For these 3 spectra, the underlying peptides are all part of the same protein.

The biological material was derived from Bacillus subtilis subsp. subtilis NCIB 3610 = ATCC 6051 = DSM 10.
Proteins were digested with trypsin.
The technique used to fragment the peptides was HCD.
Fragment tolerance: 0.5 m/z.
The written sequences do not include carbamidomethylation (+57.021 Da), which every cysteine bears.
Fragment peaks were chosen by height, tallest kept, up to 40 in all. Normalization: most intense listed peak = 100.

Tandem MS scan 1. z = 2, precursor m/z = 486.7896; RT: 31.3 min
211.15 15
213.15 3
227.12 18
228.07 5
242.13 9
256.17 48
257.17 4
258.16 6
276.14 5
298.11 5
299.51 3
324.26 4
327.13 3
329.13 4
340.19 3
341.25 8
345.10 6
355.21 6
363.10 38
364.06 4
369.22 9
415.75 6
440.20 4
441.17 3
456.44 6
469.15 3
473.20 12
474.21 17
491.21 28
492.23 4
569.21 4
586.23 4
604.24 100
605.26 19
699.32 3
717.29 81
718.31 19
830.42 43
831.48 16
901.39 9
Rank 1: AALLLQSEK 0.99
Peak identities:
mz,ion
256.17,b3
258.16,y2-H2O
276.14,y2
341.25,a4
345.10,y3-H2O
363.10,y3
364.06,y3 isotope
369.22,b4
415.75,y7++
473.20,y4-H2O
474.21,y4-NH3
491.21,y4
492.23,y4 isotope
586.23,y5-H2O
604.24,y5
605.26,y5 isotope
699.32,y6-H2O
717.29,y6
718.31,y6 isotope
830.42,y7
831.48,y7 isotope
901.39,y8

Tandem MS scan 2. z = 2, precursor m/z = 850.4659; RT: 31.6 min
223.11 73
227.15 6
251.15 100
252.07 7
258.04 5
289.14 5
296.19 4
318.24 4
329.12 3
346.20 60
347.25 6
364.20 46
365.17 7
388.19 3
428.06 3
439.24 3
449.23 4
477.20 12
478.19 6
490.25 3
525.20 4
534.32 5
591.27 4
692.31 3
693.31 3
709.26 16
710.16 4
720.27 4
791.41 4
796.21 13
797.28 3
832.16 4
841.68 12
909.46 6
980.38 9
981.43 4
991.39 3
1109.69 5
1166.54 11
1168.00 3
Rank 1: HLIIGGEALSPSHVNR 0.99
Peak identities:
mz,ion
223.11,a2
251.15,b2
289.14,y2
346.20,b3-H2O
364.20,b3
365.17,b3 isotope
388.19,y3
449.23,a4
477.20,b4
525.20,y4
534.32,b5
591.27,b6
709.26,y6
710.16,y6 isotope
720.27,b7
791.41,b8
796.21,y7
797.28,y7 isotope
841.68,precursor-H2O++
909.46,y8
980.38,y9
981.43,y9 isotope
991.39,b10
1166.54,y11

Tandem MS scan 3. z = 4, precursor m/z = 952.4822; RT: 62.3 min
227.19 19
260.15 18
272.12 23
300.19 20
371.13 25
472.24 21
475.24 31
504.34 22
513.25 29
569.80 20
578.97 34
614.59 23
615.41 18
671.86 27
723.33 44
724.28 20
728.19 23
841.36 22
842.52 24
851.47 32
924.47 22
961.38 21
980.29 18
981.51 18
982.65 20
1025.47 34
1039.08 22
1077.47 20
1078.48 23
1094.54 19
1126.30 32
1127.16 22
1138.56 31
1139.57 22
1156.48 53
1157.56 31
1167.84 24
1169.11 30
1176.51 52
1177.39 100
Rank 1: YIEHQGITTIWLTSSLFNHLTEQNEQTFSQLK 0.99
Peak identities:
mz,ion
260.15,y2
272.12,b4++
371.13,y3-NH3
475.24,y4
578.97,b10++
671.86,b11++
723.33,y6
724.28,y6 isotope
728.19,b6
841.36,b7
851.47,y7
924.47,b8-H2O
982.65,y16++
1025.47,b9-H2O
1039.08,y17++
1077.47,y9-NH3
1094.54,y9
1126.30,y19++
1138.56,b10-H2O
1139.57,b10-H2O isotope
1156.48,b10
1157.56,b10 isotope
1169.11,b20-H2O++
1176.51,y20++

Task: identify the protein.
Plipastatin synthase subunit C (ppsC, P39847).